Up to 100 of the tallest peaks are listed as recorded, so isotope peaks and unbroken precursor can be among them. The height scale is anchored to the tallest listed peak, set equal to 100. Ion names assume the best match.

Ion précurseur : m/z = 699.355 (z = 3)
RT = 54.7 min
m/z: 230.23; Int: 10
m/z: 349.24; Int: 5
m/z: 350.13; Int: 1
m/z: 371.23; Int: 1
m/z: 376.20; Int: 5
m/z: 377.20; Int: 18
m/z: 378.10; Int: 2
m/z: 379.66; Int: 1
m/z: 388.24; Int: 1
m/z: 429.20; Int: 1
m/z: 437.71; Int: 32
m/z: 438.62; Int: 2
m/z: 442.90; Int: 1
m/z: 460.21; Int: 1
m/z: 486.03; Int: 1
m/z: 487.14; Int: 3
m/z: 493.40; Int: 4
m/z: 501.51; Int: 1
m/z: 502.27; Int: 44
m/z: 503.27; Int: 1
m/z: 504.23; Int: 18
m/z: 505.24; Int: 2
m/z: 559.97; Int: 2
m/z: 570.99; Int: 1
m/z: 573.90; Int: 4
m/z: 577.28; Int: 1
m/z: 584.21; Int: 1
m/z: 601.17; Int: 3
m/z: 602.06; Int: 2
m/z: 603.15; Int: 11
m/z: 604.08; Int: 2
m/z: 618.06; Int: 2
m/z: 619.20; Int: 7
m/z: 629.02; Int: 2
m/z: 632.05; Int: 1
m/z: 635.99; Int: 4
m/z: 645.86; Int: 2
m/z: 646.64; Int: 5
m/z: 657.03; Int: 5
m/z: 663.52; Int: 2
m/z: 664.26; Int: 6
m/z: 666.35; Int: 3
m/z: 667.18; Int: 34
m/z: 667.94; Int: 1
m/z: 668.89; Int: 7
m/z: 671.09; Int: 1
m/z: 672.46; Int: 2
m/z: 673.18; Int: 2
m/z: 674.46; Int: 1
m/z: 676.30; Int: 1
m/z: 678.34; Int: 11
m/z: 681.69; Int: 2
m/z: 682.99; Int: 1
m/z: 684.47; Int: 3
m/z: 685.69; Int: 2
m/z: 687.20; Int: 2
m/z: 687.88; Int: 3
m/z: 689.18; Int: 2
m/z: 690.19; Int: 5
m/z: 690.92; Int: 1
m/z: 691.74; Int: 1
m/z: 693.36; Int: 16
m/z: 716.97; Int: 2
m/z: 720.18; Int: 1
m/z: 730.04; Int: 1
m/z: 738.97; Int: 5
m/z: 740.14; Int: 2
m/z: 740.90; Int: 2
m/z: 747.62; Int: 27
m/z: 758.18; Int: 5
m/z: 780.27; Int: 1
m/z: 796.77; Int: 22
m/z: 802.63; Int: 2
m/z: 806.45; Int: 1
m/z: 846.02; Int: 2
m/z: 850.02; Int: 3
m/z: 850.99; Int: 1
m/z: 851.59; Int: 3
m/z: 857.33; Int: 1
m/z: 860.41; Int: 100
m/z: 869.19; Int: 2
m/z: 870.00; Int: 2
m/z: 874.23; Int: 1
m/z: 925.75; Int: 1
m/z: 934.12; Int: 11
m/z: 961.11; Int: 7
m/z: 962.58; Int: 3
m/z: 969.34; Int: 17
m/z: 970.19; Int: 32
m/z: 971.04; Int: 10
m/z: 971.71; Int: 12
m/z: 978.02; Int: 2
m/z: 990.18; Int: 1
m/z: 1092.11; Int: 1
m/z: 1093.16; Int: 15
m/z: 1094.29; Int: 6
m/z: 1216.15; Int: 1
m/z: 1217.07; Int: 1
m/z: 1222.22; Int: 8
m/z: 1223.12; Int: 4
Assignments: 376.20: y1 | 504.23: y2 | 619.20: y3 | 437.71: y5^2+ | 502.27: y6^2+ | 747.62: y10^2+ | 860.41: y12^2+ | 377.20: b1 | 603.15: b3 | 690.19: b4 | 796.77: b11^2+ | 487.14: y2-NH3 | 601.17: y3-H2O | 693.36: precursor-H2O^3+ | 378.10: b1 iso1 | 505.24: y2 iso1 | 604.08: b3 iso1
Peptide: (+229.16)-FPESC(+57.02)QDEVRDQK(+229.16) - 0.99
Mods: a TMT 6/10/11-plex tag on the N-terminus, carbamidomethylation on C5 and a TMT 6/10/11-plex tag on K13; Matched intensity: 50%; Backbone bonds with an ion: 8 of 12; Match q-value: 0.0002; Protein match: Clustered mitochondria protein homolog (Cluh, Q5SW19); Neutral mass: 2095.043 Da

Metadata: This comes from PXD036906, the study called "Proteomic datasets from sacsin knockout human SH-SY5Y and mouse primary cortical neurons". Sample source (organism): Mus musculus. The proteins underwent trypsin digestion. MS2 fragmentation method: CID. Expect fragment mass errors of up to 0.5 m/z.